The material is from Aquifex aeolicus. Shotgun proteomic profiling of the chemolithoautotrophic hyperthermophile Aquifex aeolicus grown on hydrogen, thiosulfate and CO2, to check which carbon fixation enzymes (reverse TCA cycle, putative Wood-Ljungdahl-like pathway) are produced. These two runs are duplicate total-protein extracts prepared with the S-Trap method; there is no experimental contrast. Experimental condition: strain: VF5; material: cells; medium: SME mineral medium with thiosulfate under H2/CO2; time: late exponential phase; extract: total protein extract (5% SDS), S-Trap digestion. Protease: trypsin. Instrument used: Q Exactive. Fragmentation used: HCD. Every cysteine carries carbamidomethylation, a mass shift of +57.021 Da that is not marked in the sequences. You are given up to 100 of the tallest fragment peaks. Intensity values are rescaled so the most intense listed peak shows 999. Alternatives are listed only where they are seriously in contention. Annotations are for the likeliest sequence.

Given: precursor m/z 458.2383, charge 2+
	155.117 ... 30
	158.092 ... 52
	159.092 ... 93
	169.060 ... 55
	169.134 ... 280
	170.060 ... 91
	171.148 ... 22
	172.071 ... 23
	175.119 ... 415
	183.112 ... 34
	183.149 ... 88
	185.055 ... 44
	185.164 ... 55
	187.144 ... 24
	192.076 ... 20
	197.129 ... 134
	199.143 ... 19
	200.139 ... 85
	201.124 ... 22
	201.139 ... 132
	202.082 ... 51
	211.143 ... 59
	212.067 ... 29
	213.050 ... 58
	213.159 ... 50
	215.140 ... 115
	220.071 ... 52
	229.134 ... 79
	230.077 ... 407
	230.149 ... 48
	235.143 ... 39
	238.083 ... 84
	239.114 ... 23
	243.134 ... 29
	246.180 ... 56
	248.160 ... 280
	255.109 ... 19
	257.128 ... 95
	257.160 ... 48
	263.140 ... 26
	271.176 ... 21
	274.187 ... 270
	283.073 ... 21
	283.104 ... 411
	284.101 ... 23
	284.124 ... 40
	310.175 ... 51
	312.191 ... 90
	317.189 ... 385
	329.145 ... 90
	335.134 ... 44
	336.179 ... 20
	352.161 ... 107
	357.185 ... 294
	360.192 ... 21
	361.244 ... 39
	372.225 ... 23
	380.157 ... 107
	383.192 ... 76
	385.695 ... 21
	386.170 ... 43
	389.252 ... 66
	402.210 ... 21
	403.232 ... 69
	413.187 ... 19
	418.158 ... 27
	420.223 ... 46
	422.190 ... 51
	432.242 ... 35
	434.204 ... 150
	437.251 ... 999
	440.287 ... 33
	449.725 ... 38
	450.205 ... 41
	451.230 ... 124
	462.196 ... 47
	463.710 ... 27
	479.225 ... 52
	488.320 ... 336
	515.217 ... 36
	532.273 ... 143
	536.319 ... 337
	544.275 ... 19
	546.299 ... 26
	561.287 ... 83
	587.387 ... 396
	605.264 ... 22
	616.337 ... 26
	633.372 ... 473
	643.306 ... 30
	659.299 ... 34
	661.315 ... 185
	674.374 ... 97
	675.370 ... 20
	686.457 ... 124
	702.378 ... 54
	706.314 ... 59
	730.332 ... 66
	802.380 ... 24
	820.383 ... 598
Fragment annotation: y1 175.119; y2 274.187; y3 437.251; y4 536.319; y5 633.372; y5++ 317.189; b2 169.060; b3 283.104; b4 380.157; b5 479.225; y1-NH3 158.092; y2-NH3 257.160; y3-NH3 420.223; b5-NH3 462.196; a3 255.109; a4 352.161; a5 451.230; prec-NH3++ 449.725; int(PVY) 360.192
Possible peptides: {"[Gln->pyro-Glu]-QGNPVYVR": "99%"}
Mods: cyclisation to pyroglutamate on the N-terminus
Formula: C41H62N12O12
Calculated monoisotopic mass: 914.4610 Da
Precursor error: +1.1 ppm
Matched intensity: 38%
Backbone bonds with an ion: 6 of 7
Protein: Large ribosomal subunit protein uL24 (rplX, O67569)
Protein positions: 39-46
Observed mass: 914.462 Da
Apparently also in the isolation window: DNVVVTIR (2+, m/z 458.27): b2 230.077; b3 329.145; y3 389.252; y4 488.320; y5 587.387; y6 686.457